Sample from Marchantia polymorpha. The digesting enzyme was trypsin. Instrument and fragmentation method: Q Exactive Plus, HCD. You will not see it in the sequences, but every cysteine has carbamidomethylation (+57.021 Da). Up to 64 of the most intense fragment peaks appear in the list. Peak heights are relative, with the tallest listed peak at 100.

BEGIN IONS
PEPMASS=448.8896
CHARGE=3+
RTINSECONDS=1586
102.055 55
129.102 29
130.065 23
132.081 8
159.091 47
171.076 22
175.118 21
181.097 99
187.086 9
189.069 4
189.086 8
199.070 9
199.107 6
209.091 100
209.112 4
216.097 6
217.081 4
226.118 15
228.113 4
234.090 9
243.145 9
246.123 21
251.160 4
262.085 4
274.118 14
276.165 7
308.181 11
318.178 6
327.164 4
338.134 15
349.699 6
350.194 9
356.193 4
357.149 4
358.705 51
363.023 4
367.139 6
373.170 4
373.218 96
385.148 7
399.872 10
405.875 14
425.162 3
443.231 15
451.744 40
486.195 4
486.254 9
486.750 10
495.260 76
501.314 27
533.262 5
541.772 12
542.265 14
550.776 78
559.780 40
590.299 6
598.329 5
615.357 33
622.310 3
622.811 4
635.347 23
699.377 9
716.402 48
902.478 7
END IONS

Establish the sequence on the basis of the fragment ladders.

The precursor appears at m/z 448.8896 with charge 3+; its neutral mass is 1343.647 Da.

From a start of water plus a proton (19.018), the y ions read from the C-terminal end:
y1 175.118: +156.100 = R
y2 276.165: +101.047 = T
y3 373.218: +97.053 = P
y4 501.314: +128.096 = K
y5 615.357: +114.043 = N
y6 716.402: +101.045 = T
y7 902.478: +186.076 = W
Step from the final y ion to the whole peptide (MH+): 442.18 = an unassigned stretch

Reading, N- to C-terminus: [442.18 Da]WTNKPTR (unresolved stretches are given as masses).

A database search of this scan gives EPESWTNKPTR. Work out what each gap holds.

EPES weighs 442.170, for the gap of 442.18.
Total: 1343.647 Da calculated, 1343.647 Da from the precursor.

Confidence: 99%
Peaks accounted for: 102.06 [a1], 159.09 [imm(W)], 175.12 [y1], 189.09 [internal ES-CO], 199.07 [internal ES-H2O], 199.11 [a2], 209.09 [b2-H2O], 216.10 [internal TN], 217.08 [internal ES], 243.15 [internal NK], 246.12 [internal SW-CO], 251.16 [y4 2+], 274.12 [internal SW], 276.17 [y2], 308.18 [y5 2+], 338.13 [b3-H2O], 349.70 [y6-H2O 2+], 350.19 [y6-NH3 2+], 356.19 [y3-NH3], 358.71 [y6 2+], 373.22 [y3], 405.88 [y10 3+], 425.16 [b4-H2O], 443.23 [y7-NH3 2+], 451.74 [y7 2+], 486.25 [y8-H2O 2+], 486.75 [y8-NH3 2+], 495.26 [y8 2+], 501.31 [y4], 550.78 [y9-H2O 2+], 559.78 [y9 2+], 598.33 [y5-NH3], 615.36 [y5], 699.38 [y6-NH3], 716.40 [y6], 902.48 [y7]